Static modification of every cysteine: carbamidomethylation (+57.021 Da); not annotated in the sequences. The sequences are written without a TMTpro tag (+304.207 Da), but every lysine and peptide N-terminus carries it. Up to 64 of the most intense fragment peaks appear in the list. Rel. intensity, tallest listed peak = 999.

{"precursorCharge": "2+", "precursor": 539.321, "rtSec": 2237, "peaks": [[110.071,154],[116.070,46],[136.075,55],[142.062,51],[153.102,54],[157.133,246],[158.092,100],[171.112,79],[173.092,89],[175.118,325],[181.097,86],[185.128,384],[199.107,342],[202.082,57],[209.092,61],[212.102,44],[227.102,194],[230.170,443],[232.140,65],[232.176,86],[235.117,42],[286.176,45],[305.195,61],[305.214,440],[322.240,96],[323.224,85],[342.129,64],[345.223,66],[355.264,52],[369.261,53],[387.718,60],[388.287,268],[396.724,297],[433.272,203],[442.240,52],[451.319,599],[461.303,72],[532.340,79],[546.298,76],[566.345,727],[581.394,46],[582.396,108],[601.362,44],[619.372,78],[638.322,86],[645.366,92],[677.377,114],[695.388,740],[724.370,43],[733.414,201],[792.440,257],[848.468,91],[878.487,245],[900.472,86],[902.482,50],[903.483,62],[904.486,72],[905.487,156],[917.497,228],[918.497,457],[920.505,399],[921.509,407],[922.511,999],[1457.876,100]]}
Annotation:
175.118: y1
232.140: y2
345.223: y3
546.298: y5
645.366: y6
433.272: b1
532.340: b2
619.372: b3
733.414: b4
158.092: y1-NH3
442.240: y4-NH3
601.362: b3-H2O
305.214: whole tag
Best candidate: QVSNIGR, very likely, 90%
Modifications: only the fixed ones; Elemental formula: C39[13C]7H81N13[15N]2O14; Theoretical neutral mass: 1076.6263 Da; Share of listed intensity explained: 16%; Bond coverage: 6 of 6; Order not fixed by the main ion series: none

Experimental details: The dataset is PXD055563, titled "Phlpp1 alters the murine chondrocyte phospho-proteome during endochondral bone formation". Species of origin: Mus musculus. Experimental condition: material: chondrocytes; extract: total protein (unenriched); fraction: 12. The proteins had been digested by trypsin. Mass spectrometer: Orbitrap Fusion Lumos.